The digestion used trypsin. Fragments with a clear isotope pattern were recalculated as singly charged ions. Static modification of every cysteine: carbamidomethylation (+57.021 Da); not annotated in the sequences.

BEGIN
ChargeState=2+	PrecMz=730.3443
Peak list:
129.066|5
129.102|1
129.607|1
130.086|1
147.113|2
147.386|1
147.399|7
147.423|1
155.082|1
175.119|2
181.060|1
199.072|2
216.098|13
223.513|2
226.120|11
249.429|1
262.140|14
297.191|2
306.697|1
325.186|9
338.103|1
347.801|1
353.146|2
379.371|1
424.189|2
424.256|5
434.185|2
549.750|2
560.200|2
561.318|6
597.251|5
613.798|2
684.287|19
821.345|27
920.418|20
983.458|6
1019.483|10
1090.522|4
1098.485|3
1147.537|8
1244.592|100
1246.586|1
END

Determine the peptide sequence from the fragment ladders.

Given a precursor m/z of 730.3443 and a charge of 2+, the neutral mass equals 1458.674 Da.

For the y series, read from the C-terminus and start from water plus a proton (19.018):
y1 147.113: +128.095 = K
y2 262.140: +115.027 = D
y4 434.185: +172.045 = perhaps D + G (order unknown)
y5 597.251: +163.066 = Y
y6 684.287: +87.036 = S
y7 821.345: +137.058 = H
y8 920.418: +99.073 = V
y9 1019.483: +99.065 = V
y10 1090.522: +71.039 = A
y11 1147.537: +57.015 = G
y12 1244.592: +97.055 = P
The whole peptide (MH+) lies 215.09 above the last y ion, matching perhaps N + T, or Q + S (order unknown)

Partial sequence: [215.09]PGAVVHSY[172.045]DK.

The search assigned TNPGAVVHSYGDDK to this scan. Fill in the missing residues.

- TN: calculated 215.091, observed 215.09
- GD: calculated 172.048, observed 172.045
Its calculated mass is 1458.674 Da, and the precursor gives 1458.674.

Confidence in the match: 0.99
Peak identities: 1244.592 [y12]; 821.345 [y7]; 920.418 [y8]; 684.287 [y6]; 262.140 [y2]; 216.098 [b2]; 226.120 [internal PGA]; 1019.483 [y9]; 325.186 [internal PGAV]; 1147.537 [y11]; 561.318 [internal PGAVVH]; 424.256 [internal PGAVV]; 597.251 [y5]; 129.066 [internal GA]; 1090.522 [y10]; 434.185 [y4]; 353.146 [b4-NH3]; 147.113 [y1]; 613.798 [y12-H2O^2]; 424.189 [b5-NH3]; 199.072 [b2-NH3]; 155.082 [internal PG]; 130.086 [y1-NH3]; 129.102 [y1-H2O]